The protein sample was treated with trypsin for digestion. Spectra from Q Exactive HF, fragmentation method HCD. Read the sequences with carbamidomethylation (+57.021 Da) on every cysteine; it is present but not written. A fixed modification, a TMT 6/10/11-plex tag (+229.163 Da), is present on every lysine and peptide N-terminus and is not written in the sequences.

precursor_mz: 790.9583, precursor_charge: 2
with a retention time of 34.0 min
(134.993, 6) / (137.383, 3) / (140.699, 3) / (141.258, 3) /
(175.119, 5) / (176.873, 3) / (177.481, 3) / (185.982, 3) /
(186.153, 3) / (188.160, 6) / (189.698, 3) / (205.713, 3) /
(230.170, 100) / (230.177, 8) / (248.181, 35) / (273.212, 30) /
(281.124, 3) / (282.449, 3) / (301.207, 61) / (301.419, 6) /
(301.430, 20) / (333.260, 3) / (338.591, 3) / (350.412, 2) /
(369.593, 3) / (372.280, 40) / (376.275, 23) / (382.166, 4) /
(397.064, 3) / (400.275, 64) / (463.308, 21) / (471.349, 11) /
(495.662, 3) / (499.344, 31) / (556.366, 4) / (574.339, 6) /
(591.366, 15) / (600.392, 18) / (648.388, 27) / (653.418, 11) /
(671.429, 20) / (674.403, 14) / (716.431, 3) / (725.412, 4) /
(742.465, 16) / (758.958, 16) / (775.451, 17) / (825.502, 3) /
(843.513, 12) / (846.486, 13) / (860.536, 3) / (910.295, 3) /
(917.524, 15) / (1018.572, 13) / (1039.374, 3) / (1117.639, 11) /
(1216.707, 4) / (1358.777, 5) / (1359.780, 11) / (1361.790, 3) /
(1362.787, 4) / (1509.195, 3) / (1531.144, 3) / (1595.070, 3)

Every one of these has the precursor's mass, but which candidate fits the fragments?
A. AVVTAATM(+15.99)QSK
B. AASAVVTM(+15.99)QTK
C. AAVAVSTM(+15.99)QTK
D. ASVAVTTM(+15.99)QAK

Answer: A

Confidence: 0.99
Peak identities: 230.170 [whole tag], 400.275 [b2], 301.207 [b1], 372.280 [a2], 499.344 [b3], 273.212 [a1], 376.275 [y1], 463.308 [y2], 671.429 [b5], 600.392 [b4], 775.451 [y5-64], 758.958 [precursor-64^2], 742.465 [b6], 917.524 [y7-64], 591.366 [y3], 674.403 [y4-64], 846.486 [y6-64], 1018.572 [y8-64], 843.513 [b7], 471.349 [a3], 1117.639 [y9-64], 653.418 [b5-18], 574.339 [y3-17], 1216.707 [y10-64], 825.502 [b7-18]